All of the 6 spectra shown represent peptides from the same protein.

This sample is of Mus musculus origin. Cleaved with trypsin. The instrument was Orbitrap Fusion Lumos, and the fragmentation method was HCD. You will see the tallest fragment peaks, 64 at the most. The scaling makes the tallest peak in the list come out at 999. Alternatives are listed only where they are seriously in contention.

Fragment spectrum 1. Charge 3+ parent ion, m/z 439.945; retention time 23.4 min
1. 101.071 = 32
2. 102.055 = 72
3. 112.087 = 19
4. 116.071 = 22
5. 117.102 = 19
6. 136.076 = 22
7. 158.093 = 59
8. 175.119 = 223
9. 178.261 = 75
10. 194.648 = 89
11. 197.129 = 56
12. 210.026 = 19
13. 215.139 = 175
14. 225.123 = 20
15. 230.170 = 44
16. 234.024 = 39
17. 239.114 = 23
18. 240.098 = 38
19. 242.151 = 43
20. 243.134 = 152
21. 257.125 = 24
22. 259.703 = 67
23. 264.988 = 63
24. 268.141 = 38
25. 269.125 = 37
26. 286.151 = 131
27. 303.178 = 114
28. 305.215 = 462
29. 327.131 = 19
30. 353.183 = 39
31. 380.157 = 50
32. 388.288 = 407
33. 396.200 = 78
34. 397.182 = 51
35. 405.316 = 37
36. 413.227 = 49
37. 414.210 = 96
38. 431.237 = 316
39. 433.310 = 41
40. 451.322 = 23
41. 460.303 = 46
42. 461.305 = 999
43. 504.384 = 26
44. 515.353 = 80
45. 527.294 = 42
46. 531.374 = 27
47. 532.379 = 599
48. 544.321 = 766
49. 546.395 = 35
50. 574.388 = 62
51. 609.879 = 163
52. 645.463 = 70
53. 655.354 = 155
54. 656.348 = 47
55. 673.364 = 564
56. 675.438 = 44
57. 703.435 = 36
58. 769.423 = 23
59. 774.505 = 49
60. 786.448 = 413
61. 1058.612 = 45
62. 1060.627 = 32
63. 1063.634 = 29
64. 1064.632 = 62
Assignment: VK(tmtpro)LEIQQR
Match confidence: 0.99
Explained peaks: y(1) 175.12, y(2) 303.18, y(3) 431.24, y(4) 544.32, y(5) 673.36, y(6) 786.45, y(7)^2 609.88, b(2) 532.38, b(3) 645.46, b(4) 774.51, y(1)-17 158.09, y(2)-17 286.15, y(3)-18 413.23, y(3)-17 414.21, y(4)-17 527.29, y(5)-18 655.35, y(6)-17 769.42, b(2)-17 515.35, a(2) 504.38, internal LE-28 215.14, internal LE-18 225.12, internal IQ 242.15, internal LE 243.13, internal QQ 257.13, internal K(tmtpro)L 546.40, internal K(tmtpro)LE 675.44, imm. Q 101.07, imm. E 102.06, imm. R-17 112.09, cleaved tag 305.22

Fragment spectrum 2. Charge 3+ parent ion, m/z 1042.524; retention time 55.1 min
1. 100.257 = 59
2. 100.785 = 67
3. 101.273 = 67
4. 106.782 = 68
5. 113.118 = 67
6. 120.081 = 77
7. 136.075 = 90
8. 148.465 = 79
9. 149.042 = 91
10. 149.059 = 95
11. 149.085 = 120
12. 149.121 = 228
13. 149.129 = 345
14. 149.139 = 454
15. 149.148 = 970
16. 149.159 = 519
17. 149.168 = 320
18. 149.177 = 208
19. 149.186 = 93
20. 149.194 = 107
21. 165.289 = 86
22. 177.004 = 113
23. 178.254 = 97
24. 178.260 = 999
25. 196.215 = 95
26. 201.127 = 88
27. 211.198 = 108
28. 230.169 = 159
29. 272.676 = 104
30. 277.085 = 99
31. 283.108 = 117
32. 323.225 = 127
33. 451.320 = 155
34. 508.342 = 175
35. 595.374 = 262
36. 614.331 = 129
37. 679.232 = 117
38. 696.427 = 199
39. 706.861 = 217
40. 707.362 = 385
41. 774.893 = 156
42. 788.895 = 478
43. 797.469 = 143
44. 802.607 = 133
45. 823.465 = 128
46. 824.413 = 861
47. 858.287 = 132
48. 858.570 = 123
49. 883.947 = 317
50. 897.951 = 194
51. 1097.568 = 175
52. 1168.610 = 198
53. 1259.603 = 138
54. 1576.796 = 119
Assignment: (tmtpro)-MK(tmtpro)DDEGEYAFYAGENTTSGK(tmtpro)
Match confidence: 0.99
Explained peaks: y(1) 451.32, y(2) 508.34, y(3) 595.37, y(4) 696.43, y(5) 797.47, y(8) 1097.57, y(9) 1168.61, b(5)^2 614.33, b(7)^2 707.36, b(8) 1576.80, b(8)^2 788.90, b(9)^2 824.41, b(10)^2 897.95, imm. F 120.08, imm. Y 136.08

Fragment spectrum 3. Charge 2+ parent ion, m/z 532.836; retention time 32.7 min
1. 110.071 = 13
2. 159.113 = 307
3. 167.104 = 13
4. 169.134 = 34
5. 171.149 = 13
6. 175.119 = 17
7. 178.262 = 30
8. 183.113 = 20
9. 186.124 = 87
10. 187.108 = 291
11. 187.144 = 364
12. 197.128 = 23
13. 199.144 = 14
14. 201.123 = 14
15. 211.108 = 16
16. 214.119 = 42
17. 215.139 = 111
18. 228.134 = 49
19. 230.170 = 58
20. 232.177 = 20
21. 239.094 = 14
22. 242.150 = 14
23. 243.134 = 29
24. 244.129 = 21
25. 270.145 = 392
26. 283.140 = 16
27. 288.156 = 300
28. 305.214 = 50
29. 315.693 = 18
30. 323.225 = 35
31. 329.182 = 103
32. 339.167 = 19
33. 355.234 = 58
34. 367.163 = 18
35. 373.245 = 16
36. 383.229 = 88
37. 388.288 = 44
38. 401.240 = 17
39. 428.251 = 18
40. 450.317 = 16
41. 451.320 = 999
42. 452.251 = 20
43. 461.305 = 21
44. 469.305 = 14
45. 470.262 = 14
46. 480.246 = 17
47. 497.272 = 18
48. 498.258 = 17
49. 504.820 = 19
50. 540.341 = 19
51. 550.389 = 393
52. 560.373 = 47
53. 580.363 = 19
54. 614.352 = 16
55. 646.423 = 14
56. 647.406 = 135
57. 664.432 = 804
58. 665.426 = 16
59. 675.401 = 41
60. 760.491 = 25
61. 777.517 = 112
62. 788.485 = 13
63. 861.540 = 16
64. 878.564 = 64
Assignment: SVTINVK(tmtpro)
Match confidence: 0.98
Explained peaks: y(1) 451.32, y(2) 550.39, y(3) 664.43, y(4) 777.52, y(5) 878.56, b(2) 187.11, b(3) 288.16, b(4) 401.24, b(6) 614.35, y(3)-18 646.42, y(3)-17 647.41, y(4)-17 760.49, y(5)-17 861.54, b(3)-18 270.15, b(4)-18 383.23, b(5)-18 497.27, b(5)-17 498.26, a(2) 159.11, a(4) 373.25, internal VT-18 183.11, internal NV-28 186.12, internal TI-28 187.14, internal TI-18 197.13, internal VT 201.12, internal NV 214.12, internal TI 215.14, internal IN 228.13, internal TIN 329.18, internal VTIN 428.25, cleaved tag 305.21

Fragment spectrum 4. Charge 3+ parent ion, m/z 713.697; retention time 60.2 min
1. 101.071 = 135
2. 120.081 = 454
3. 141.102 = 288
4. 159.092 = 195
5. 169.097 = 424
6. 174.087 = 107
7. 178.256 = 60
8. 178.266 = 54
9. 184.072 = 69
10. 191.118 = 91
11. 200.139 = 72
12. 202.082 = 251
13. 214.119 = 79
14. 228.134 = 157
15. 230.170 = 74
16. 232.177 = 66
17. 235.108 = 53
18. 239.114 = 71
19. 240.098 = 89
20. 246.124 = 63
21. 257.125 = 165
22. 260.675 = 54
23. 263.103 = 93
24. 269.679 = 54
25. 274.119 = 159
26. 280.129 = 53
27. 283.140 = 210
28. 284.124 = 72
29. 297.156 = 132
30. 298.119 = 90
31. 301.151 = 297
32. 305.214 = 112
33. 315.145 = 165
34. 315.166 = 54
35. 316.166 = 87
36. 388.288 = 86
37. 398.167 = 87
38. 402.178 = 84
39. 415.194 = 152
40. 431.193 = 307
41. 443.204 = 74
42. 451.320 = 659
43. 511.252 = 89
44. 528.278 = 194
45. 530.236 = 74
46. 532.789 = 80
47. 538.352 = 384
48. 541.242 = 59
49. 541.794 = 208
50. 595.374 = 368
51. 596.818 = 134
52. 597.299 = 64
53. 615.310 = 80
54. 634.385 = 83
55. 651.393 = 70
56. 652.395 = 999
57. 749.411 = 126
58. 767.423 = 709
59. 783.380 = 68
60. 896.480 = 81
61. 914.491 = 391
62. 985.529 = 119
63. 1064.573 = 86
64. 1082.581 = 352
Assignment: NSVNLSWQQPAFDGGSK(tmtpro)
Match confidence: 0.99
Explained peaks: y(1) 451.32, y(2) 538.35, y(2)^2 269.68, y(3) 595.37, y(4) 652.40, y(5) 767.42, y(6) 914.49, y(7) 985.53, y(8) 1082.58, y(8)^2 541.79, b(2) 202.08, b(3) 301.15, b(4) 415.19, b(5) 528.28, b(6) 615.31, y(2)-18^2 260.68, y(4)-18 634.39, y(5)-18 749.41, y(6)-18 896.48, y(8)-18 1064.57, y(8)-18^2 532.79, y(9)-18^2 596.82, b(2)-18 184.07, b(3)-18 283.14, b(3)-17 284.12, b(4)-17 398.17, b(5)-17 511.25, b(6)-18 597.30, b(7)-18 783.38, a(2) 174.09, internal PA-28 141.10, internal PA 169.10, internal NL-28 200.14, internal VN 214.12, internal NL 228.13, internal FD-28 235.11, internal SW-28 246.12, internal QQ 257.13, internal FD 263.10, internal SW 274.12, internal QPA 297.16, internal WQ 315.15, internal NLS 315.17, internal PAF 316.17, internal SWQ 402.18, internal PAFD 431.19, internal WQQ 443.20, internal SWQQ 530.24, imm. Q 101.07, imm. F 120.08, imm. W 159.09, cleaved tag 305.21

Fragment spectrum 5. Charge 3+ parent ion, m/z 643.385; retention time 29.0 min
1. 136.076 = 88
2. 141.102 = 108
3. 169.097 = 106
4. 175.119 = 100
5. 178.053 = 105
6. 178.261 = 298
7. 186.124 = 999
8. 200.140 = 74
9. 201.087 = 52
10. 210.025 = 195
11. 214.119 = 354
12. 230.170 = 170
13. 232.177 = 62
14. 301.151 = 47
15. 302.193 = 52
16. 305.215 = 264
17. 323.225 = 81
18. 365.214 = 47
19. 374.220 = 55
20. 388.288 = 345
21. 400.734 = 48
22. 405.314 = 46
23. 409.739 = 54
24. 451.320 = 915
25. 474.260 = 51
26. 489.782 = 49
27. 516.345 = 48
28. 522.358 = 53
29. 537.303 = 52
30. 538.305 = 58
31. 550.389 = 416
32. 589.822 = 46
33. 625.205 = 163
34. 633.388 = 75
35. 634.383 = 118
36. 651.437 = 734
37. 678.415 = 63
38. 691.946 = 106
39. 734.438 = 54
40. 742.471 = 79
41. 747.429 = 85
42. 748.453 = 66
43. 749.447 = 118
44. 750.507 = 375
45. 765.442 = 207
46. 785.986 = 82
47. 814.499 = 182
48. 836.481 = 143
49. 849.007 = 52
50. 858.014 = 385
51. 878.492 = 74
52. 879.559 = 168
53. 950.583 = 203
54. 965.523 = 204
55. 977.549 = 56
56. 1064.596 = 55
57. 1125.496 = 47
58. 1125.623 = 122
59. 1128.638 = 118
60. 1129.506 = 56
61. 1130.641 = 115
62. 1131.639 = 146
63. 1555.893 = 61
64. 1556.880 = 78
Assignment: NVSGSTK(tmtpro)AEVTVK(tmtpro)
Match confidence: 0.99
Explained peaks: y(1) 451.32, y(2) 550.39, y(3) 651.44, y(4) 750.51, y(6) 950.58, y(7)^2 691.95, y(8)^2 742.47, y(9)^2 785.99, y(10)^2 814.50, y(11)^2 858.01, b(2) 214.12, b(3) 301.15, b(7)^2 489.78, b(9)^2 589.82, y(11)-18^2 849.01, a(2) 186.12, internal AE 201.09, internal K(tmtpro)AE 633.39, internal GSTK(tmtpro) 678.42, internal TK(tmtpro)AE 734.44, cleaved tag 305.22

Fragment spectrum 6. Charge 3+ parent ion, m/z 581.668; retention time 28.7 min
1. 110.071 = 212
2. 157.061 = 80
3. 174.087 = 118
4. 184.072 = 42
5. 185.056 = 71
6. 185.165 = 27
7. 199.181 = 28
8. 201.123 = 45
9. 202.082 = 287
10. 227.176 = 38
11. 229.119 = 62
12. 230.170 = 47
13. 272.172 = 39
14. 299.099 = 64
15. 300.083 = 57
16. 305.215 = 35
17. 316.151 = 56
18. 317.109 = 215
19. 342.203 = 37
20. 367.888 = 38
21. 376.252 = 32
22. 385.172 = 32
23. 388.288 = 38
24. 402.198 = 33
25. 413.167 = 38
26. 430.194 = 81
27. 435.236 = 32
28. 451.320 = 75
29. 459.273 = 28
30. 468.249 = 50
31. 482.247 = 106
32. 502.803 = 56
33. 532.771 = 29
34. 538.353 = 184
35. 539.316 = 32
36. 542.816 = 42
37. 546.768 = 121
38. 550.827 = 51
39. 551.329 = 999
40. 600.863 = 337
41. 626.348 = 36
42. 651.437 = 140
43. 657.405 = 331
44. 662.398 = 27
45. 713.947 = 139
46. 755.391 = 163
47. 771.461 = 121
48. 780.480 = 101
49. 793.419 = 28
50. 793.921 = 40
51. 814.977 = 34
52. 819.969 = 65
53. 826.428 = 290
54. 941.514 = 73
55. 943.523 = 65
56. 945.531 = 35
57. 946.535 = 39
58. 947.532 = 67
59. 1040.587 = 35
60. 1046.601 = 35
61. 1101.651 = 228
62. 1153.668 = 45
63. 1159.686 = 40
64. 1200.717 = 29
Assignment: NSDIIVPHK(tmtpro)YPR
Match confidence: 0.99
Explained peaks: y(2) 272.17, y(3) 435.24, y(5)^2 502.80, y(6) 1101.65, y(6)^2 551.33, y(7) 1200.72, y(7)^2 600.86, y(8)^2 657.41, y(9)^2 713.95, y(10)^2 771.46, y(11)^2 814.98, b(2) 202.08, b(3) 317.11, b(4) 430.19, y(6)-17^2 542.82, b(2)-18 184.07, b(2)-17 185.06, b(3)-18 299.10, b(3)-17 300.08, b(4)-17 413.17, a(2) 174.09, a(4) 402.20, internal II-28 199.18, internal DI-28 201.12, internal II 227.18, internal DI 229.12, internal SDI 316.15, internal DII 342.20, imm. H 110.07, cleaved tag 305.22

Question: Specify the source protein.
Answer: Titin (Ttn, A2ASS6).